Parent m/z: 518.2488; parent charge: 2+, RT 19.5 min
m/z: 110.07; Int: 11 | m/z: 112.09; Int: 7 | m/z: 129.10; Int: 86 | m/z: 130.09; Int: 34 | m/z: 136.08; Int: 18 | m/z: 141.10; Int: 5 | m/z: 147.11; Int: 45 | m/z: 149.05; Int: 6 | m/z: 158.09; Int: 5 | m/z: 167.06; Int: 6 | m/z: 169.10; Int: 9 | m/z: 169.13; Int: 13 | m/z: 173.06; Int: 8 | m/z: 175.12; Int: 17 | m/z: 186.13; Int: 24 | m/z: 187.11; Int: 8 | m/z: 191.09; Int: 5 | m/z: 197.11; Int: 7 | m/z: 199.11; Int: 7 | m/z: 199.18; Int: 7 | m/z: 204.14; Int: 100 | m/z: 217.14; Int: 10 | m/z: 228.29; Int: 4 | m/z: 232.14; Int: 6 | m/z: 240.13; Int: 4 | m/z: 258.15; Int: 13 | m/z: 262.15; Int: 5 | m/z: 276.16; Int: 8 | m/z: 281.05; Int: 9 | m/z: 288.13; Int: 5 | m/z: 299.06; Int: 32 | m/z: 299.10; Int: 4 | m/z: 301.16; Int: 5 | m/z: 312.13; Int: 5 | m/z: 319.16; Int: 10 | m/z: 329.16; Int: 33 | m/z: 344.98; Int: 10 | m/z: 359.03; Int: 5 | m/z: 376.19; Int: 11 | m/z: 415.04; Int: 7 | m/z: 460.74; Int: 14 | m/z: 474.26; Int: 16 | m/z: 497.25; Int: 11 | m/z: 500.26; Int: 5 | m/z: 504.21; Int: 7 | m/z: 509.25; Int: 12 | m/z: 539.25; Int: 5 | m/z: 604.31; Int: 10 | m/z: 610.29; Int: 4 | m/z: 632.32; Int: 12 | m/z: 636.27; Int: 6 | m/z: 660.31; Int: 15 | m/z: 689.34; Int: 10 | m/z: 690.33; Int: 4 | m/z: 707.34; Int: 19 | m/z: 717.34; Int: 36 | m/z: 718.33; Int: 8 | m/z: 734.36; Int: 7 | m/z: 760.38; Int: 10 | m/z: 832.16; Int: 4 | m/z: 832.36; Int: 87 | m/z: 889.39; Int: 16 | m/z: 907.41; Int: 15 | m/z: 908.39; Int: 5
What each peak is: y1 at 147.11, y2 at 204.14, y3 at 319.16, y4 at 376.19, y5 at 539.25, y6 at 610.29, y7 at 707.34, y9^2+ at 460.74, b2 at 173.06, b3 at 329.16, b5 at 497.25, b6 at 660.31, b7 at 717.34, b8 at 832.36, b9 at 889.39, y1-H2O at 129.10, y1-NH3 at 130.09, y2-H2O at 186.13, y2-NH3 at 187.11, b3-NH3 at 312.13, a3 at 301.16, a6 at 632.32, a7 at 689.34, precursor-H2O^2+ at 509.25, PA-CO internal at 141.10, PA internal at 169.10, PAYGD internal at 504.21, immonium R-NH3 at 112.09, immonium Y at 136.08
Likeliest peptide: DGRPAYGDGK
Probability: 99%
Chemical formula: C43H66N14O16
Theoretical neutral mass: 1034.4781 Da
Mass error: +4.8 ppm
Intensity explained: 69%
Measured neutral mass: 1034.483 Da
Termini: one end was not made by the enzyme
Order taken from the database: none

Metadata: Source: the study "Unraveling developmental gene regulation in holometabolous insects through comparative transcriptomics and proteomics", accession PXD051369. In terms of species, the sample is from Bombyx mori. Cryo-milled whole animals lysed in LDS/DTT, short NuPAGE gel run, in-gel trypsin digestion, C18 StageTips; 50 cm C18 nanoLC, Orbitrap Exploris 480, positive mode, top-20 DDA; MaxQuant LFQ. The peptides result from digestion with trypsin. Mass spectrometer Orbitrap Exploris 480, fragmentation HCD.